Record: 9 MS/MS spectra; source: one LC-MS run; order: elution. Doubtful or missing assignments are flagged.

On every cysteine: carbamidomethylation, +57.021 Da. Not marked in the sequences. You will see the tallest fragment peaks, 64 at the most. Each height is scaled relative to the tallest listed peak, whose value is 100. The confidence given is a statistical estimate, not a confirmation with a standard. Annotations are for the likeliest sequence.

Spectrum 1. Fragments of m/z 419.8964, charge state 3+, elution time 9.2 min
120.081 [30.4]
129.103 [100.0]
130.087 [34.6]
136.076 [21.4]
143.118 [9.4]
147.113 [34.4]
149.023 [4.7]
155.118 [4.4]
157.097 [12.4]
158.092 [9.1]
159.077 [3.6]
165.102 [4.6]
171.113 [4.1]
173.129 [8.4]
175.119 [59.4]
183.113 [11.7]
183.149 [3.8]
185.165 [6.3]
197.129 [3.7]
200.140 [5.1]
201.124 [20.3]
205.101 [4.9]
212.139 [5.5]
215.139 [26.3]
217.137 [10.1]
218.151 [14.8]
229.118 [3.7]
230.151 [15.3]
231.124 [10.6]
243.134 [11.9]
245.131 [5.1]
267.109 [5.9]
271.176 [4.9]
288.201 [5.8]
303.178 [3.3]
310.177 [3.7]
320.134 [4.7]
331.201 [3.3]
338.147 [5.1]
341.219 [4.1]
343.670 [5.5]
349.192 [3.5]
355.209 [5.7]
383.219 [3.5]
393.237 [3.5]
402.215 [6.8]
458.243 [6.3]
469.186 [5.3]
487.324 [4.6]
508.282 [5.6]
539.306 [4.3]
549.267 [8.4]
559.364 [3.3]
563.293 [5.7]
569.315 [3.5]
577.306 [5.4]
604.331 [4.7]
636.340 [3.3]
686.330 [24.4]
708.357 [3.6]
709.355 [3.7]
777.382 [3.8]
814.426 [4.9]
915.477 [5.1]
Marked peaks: {"y1": 147.113, "y2": 218.151, "y3": 349.192, "y5": 549.267, "y6": 686.330, "y6(2+)": 343.670, "y7": 814.426, "y8": 915.477, "y8(2+)": 458.243, "b2": 243.134, "y1-H2O": 129.103, "y1-NH3": 130.087, "y2-H2O": 200.140, "y2-NH3": 201.124, "y4-H2O": 402.215, "y10-H2O(2+)": 563.293, "a2": 215.139, "internal-HEA-H2O": 320.134, "internal-HEA": 338.147, "internal-HEAM": 469.186}
ID: IEVTKHEAMAK selected as M+1 - firm, 99%
Chemical formula: C54H93N15O17S | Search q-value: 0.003

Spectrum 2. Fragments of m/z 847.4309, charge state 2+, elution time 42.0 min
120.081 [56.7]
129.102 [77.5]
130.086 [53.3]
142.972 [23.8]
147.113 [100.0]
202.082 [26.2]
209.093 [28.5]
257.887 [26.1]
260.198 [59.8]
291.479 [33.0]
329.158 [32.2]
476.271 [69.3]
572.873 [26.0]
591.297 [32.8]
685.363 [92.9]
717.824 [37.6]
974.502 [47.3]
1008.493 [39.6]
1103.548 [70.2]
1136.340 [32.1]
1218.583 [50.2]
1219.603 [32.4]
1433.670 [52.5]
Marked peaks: {"y1": 147.113, "y2": 260.198, "y4": 476.271, "y9": 1008.493, "b3": 329.158, "b6": 685.363, "b9": 974.502, "b10": 1103.548, "b13": 1433.670, "y1-H2O": 129.102, "y1-NH3": 130.086, "y11-H2O": 1218.583, "y11-NH3": 1219.603, "internal-NS": 202.082, "F immonium": 120.081}
ID: GRDKIDAFAENSEIK selected as M+1 - good, 90%; or GRDKIDAFAEN[+0.9840]SEIK - speculative, 5%
The 1 Da shift has two readings: isotope or deamidation.
Chemical formula: C72H117N21O26 | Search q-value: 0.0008

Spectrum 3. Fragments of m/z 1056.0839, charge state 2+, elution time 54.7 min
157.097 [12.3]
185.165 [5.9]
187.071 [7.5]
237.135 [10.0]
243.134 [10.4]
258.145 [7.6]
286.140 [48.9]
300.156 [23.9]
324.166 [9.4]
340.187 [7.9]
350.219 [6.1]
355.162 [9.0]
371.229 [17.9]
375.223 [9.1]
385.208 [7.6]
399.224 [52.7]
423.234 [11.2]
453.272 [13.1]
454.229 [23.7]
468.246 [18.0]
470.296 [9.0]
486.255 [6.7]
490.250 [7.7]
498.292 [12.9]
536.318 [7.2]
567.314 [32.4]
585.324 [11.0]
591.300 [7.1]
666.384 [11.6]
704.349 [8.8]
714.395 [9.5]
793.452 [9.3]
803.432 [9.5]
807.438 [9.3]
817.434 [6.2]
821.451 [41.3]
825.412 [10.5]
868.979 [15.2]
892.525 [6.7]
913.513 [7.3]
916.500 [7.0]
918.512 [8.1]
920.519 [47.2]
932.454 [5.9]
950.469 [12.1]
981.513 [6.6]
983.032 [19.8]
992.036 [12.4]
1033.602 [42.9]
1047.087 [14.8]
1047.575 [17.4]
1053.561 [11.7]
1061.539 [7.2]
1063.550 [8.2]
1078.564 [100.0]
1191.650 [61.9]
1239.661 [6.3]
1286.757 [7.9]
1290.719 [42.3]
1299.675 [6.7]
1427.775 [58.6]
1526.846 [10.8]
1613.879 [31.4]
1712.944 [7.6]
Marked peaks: {"y3": 375.223, "y4": 490.250, "y5": 591.300, "y7": 825.412, "y8": 981.513, "y9": 1078.564, "y10": 1191.650, "y11": 1290.719, "y12": 1427.775, "y12(2+)": 714.395, "y13": 1526.846, "y14": 1613.879, "y14(2+)": 807.438, "y15": 1712.944, "y16(2+)": 913.513, "b2": 157.097, "b3": 286.140, "b4": 399.224, "b5": 498.292, "b6": 585.324, "b8": 821.451, "b9": 920.519, "b10": 1033.602, "b12": 1286.757, "b16(2+)": 868.979, "b17(2+)": 918.512, "b18(2+)": 983.032, "y9-NH3": 1061.539, "b6-H2O": 567.314, "b7-H2O": 666.384, "a3": 258.145, "a4": 371.229, "a5": 470.296, "a8": 793.452, "a9": 892.525, "precursor-H2O(2+)": 1047.087, "precursor-NH3(2+)": 1047.575, "internal-GE": 187.071, "internal-VH": 237.135, "internal-EL": 243.134, "internal-GEL": 300.156, "internal-SVH": 324.166, "internal-HVI": 350.219, "internal-VSVH": 423.234, "internal-PRPHTD": 704.349}
ID: VGELVSVHVIPRPHTDVEK - tentative, 50%; or VGEVISVHVIPRPHTDVEK - tentative, 45%
The fragments do not clearly separate these candidates.

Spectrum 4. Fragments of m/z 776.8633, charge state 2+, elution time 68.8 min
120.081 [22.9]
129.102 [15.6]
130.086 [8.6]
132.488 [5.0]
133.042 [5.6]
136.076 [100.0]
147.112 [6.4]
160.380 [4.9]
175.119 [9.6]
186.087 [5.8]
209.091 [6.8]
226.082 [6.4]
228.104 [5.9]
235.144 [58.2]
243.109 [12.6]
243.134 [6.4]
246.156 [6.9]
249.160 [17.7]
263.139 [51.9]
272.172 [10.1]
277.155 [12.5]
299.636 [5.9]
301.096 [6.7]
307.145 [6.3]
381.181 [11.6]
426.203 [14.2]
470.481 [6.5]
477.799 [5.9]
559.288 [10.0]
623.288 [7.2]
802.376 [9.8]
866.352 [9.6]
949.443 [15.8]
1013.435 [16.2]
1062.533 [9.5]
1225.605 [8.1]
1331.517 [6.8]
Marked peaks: {"y1": 147.112, "y3": 381.181, "y6": 623.288, "y9": 1013.435, "b2": 263.139, "b3": 426.203, "y1-H2O": 129.102, "y1-NH3": 130.086, "y9-CH4SO": 949.443, "a2": 235.144, "internal-NA": 186.087, "internal-GNA": 243.109, "internal-YL-CO": 249.160, "internal-YL": 277.155, "F immonium": 120.081, "Y immonium": 136.076}
ID: YVYLFNEGNASM[+15.9949]K selected as M+1 - firm, 99%
Chemical formula: C70H102N16O22S | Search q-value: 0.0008

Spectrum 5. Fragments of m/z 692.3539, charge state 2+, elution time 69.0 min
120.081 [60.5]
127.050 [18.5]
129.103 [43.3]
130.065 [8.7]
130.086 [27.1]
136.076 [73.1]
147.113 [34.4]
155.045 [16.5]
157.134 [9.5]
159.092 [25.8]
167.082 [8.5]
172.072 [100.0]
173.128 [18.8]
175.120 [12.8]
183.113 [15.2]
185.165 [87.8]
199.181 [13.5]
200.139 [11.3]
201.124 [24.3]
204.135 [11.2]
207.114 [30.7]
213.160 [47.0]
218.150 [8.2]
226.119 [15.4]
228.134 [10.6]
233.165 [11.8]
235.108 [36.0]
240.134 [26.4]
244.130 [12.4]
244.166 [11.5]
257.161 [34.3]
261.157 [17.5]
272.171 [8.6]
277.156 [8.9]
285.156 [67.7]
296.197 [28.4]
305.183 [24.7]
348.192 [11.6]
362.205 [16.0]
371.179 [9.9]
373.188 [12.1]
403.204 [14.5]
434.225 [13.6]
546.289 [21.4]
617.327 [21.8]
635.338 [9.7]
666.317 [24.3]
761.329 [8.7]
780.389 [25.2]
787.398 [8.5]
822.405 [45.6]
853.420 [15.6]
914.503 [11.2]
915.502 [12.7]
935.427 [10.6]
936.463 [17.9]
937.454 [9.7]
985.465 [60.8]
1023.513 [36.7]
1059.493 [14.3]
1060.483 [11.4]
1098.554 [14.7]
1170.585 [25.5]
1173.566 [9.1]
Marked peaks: {"y1": 147.113, "y2": 218.150, "y3": 305.183, "y4": 434.225, "y6": 666.317, "y8": 822.405, "y9": 985.465, "y10": 1098.554, "b2": 172.072, "b3": 285.156, "y1-H2O": 129.103, "y1-NH3": 130.086, "y2-H2O": 200.139, "y2-NH3": 201.124, "b2-NH3": 155.045, "a3": 257.161, "Y immonium": 136.076}
ID: GNIIYGVTMESAK selected as M+1 - firm, 99%
Chemical formula: C60H99N15O20S | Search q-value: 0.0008

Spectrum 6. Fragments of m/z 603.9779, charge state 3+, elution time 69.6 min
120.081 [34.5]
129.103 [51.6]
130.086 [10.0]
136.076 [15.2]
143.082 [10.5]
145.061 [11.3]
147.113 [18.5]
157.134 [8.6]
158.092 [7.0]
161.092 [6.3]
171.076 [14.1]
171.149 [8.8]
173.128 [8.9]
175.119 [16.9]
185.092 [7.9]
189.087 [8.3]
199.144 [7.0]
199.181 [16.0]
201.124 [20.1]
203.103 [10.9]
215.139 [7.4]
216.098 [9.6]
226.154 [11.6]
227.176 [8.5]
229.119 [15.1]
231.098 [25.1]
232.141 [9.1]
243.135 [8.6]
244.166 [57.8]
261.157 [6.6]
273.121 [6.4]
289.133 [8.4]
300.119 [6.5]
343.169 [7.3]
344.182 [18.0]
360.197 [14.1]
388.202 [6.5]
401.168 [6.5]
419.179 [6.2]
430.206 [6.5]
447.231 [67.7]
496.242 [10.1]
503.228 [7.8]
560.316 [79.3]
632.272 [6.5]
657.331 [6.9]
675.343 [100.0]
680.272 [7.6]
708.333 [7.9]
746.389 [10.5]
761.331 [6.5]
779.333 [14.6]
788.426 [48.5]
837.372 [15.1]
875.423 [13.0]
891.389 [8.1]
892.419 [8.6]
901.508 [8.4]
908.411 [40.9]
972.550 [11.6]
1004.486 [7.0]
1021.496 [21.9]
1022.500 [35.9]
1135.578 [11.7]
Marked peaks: {"y1": 175.119, "y2": 232.141, "y3": 360.197, "y4": 447.231, "y5": 560.316, "y6": 675.343, "y7": 788.426, "y8": 901.508, "y9": 972.550, "b6": 708.333, "b7": 837.372, "b8": 908.411, "b9": 1021.496, "y1-NH3": 158.092, "y3-NH3": 343.169, "y4-NH3": 430.206, "y6-H2O": 657.331, "b8-NH3": 891.389, "internal-LS-CO": 173.128, "internal-LL-CO": 199.181, "internal-LS": 201.124, "internal-TE-CO": 203.103, "internal-NT": 216.098, "internal-LL": 227.176, "internal-LD": 229.119, "internal-TE": 231.098, "internal-SQG": 273.121, "Y immonium": 136.076, "b9 M+1": 1022.500}
ID: KYSNNTEALLDLSQGR selected as M+1 - firm, 99%
Chemical formula: C76H125N23O28 | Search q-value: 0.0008

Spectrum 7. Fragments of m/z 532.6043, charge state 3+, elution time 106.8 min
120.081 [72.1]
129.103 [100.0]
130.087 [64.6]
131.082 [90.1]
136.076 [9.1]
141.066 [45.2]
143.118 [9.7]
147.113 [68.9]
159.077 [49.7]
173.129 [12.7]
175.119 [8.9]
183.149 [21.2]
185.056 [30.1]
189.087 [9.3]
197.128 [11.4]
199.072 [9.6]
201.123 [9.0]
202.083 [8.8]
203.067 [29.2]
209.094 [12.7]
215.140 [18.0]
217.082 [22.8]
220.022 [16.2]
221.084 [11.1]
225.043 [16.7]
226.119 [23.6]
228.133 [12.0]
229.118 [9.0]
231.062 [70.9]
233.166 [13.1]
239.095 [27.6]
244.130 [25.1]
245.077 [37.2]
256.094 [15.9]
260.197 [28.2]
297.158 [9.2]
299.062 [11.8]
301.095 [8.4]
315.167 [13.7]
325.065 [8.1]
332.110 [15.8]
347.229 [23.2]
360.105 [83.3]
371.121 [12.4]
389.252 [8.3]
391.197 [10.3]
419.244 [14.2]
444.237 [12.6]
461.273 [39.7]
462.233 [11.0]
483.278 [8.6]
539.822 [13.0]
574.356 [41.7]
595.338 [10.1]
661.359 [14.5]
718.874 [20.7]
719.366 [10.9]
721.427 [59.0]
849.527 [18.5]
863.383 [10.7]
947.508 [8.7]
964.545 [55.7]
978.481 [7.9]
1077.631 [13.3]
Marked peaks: {"y1": 147.113, "y2": 260.197, "y3": 347.229, "y4": 461.273, "y5": 574.356, "y6": 721.427, "y7": 849.527, "y8": 964.545, "y9": 1077.631, "y11(2+)": 661.359, "y12(2+)": 718.874, "b2": 159.077, "y1-H2O": 129.103, "y1-NH3": 130.087, "b2-H2O": 141.066, "b3-H2O": 256.094, "b4-H2O": 371.121, "a2": 131.082, "internal-SI-CO": 173.129, "internal-TD-CO": 189.087, "internal-TD-H2O": 199.072, "internal-SI": 201.123, "internal-NS": 202.083, "internal-DD-CO": 203.067, "internal-TD": 217.082, "internal-LN": 228.133, "internal-ID": 229.118, "internal-DD": 231.062, "internal-DK": 244.130, "internal-DE": 245.077, "internal-LNS-H2O": 297.158, "internal-LNS": 315.167, "internal-TDD": 332.110, "internal-DDE": 360.105, "internal-KFL": 389.252, "internal-DKF": 391.197, "internal-FLNS": 462.233, "F immonium": 120.081}
ID: GTDDEIDKFLNSIK selected as M+1 - firm, 99%
Chemical formula: C69H111N17O26 | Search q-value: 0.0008

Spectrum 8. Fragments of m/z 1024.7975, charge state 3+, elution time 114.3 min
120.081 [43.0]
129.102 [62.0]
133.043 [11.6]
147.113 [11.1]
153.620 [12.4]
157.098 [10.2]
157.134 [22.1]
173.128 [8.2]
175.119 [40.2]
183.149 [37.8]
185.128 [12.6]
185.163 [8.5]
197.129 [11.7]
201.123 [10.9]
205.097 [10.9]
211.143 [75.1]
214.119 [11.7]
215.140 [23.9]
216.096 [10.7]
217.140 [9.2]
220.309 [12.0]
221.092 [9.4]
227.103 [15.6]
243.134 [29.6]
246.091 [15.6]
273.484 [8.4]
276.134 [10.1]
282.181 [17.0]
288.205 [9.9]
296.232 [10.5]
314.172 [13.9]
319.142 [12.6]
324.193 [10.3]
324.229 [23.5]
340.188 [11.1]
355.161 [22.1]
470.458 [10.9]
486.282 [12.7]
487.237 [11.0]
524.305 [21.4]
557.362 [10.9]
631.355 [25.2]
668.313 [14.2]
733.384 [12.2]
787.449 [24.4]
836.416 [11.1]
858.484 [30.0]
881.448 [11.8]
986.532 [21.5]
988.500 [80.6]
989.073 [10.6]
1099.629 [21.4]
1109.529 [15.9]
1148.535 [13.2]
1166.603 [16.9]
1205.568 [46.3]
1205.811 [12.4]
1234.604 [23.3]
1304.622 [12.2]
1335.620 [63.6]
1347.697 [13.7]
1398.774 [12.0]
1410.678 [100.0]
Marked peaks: {"y1": 175.119, "y2": 288.205, "y6": 733.384, "y9": 988.500, "y10": 1148.535, "y11": 1205.568, "y12": 1304.622, "b2": 246.091, "F immonium": 120.081, "C(cam) immonium": 133.043}
ID: MNPANAQKLMN[+0.9840]FGMGCVGCPSAQSETLR selected as M+2 - speculative, 30%; or MNPAN[+0.9840]AQKLMNFGMGCVGCPSAQSETLR selected as M+2 - speculative, 30%; or MNPANAQKLMNFGMGCVGCPSAQSETLR selected as M+3 - speculative, 20%; or MNPANAQ[+0.9840]KLMNFGMGCVGCPSAQSETLR selected as M+2 - speculative, 5%; or other - speculative, 15%
The 1 Da shift has two readings: isotope or deamidation.

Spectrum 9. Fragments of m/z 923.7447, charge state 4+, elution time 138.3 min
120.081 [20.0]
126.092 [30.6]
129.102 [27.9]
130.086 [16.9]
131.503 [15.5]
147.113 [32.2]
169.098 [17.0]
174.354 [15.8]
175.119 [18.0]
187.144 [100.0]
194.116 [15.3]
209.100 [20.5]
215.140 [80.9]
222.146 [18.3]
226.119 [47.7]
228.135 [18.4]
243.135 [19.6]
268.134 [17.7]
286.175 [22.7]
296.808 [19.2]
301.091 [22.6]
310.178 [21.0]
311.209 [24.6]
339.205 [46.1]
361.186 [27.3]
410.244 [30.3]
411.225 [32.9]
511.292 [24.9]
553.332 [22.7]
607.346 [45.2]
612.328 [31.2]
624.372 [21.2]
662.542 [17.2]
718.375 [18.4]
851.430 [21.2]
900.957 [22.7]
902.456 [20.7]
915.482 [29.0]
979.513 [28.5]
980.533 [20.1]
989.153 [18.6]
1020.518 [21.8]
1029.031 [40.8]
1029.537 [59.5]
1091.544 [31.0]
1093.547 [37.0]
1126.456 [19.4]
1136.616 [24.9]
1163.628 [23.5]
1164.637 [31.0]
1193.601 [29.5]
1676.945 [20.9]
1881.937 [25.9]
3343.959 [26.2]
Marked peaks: {"y1": 147.113, "y2": 310.178, "y3": 411.225, "y5": 607.346, "y7": 851.430, "y8": 979.513, "y10": 1163.628, "y15(2+)": 900.957, "y18(2+)": 1029.537, "b2": 215.140, "b3": 286.175, "b6": 511.292, "b7": 624.372, "b13": 1136.616, "y1-H2O": 129.102, "y1-NH3": 130.086, "y6-H2O": 718.375, "y16-H2O": 1881.937, "y18-H2O(2+)": 1020.518, "a2": 187.144, "internal-AP": 169.098, "internal-APG": 226.119, "internal-VGA": 228.135, "internal-IAPG": 339.205, "F immonium": 120.081, "y10 M+1": 1164.637}
ID: TIAPGAIPSTVGAVVSNVGTVFN[+0.9840]VFEALKDEPVTYK - tentative, 55%; or TIAPGAIPSTVGAVVSNVGTVFNVFEALKDEPVTYK selected as M+1 - speculative, 30%; or TIAPGAIPSTVGAVVSN[+0.9840]VGTVFNVFEALKDEPVTYK - speculative, 5%
The 1 Da shift has two readings: isotope or deamidation.

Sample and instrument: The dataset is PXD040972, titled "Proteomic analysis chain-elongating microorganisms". Sample conditions: organism: Clostridium kluyveri-dominated enrichment culture; material: cell pellet; medium: mineral medium. The enzyme used for digestion was trypsin. Instrument and fragmentation method: Q Exactive, HCD.